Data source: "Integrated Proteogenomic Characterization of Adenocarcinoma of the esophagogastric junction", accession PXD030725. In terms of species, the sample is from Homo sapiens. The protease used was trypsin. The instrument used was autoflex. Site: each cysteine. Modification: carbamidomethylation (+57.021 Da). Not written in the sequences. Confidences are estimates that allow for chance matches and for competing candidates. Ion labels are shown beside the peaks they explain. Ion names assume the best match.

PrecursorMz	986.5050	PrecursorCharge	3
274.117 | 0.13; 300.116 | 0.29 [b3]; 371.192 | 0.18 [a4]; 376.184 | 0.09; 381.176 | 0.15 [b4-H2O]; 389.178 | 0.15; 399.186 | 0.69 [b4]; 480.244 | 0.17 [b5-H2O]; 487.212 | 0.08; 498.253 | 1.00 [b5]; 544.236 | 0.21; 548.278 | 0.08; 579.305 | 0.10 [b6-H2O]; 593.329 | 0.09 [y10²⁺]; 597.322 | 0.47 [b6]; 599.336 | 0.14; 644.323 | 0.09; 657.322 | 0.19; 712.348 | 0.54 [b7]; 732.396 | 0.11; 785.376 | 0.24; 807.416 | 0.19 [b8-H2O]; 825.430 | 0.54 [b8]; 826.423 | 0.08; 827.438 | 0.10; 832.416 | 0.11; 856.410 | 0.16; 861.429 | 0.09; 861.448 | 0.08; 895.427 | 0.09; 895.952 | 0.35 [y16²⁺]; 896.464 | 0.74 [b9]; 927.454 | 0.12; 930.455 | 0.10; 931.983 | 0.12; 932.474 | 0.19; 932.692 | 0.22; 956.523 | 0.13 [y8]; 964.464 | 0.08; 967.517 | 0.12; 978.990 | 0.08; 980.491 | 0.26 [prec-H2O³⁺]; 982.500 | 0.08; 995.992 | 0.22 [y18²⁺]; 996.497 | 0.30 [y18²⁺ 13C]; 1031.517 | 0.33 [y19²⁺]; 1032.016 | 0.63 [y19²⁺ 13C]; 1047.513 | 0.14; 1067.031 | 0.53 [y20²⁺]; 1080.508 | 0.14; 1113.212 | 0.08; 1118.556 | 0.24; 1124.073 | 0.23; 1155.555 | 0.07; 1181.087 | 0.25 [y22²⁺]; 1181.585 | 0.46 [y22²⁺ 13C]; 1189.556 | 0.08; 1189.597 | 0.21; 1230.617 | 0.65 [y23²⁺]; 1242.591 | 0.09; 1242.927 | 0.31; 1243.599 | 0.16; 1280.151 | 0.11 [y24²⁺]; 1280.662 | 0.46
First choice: (+26.02)-EGSVVVDLAAEAGGNFETTKPGELYIHK
Posterior probability: 40%
Other candidates: anything else 60%